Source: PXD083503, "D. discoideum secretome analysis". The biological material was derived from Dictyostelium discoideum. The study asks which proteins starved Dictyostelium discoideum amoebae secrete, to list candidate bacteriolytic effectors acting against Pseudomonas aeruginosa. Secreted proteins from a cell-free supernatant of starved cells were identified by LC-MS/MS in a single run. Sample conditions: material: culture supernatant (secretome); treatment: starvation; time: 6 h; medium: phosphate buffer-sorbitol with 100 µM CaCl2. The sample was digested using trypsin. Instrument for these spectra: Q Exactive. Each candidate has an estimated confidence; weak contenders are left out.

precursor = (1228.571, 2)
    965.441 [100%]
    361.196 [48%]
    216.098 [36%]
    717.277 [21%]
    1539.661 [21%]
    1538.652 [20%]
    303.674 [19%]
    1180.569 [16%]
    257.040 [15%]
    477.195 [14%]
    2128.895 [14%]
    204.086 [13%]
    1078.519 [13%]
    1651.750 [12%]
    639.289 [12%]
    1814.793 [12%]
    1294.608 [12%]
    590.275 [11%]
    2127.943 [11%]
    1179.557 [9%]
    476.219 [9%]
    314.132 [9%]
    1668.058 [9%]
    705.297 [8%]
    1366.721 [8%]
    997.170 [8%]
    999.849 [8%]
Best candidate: SQLPSEYIDEDTLPTQYDWR [almost certain, 99%]
Modifications: none
Molecular formula: C109H158N26O39
Bonds covered: 12 of 19
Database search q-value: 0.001
Precursor neutral mass: 2455.127 Da
Assigned peaks:
216.098,b2+
314.132,int. PSE
361.196,y2+
476.219,y3+
477.195,int. PSEY
590.275,int. PSEYI
639.289,y4+
965.441,y7+
1078.519,y8+
1179.557,y9+
1294.608,y10+
1538.652,y12+
1539.661,y12+ isotope
1651.750,y13+
1814.793,y14+
2127.943,y17+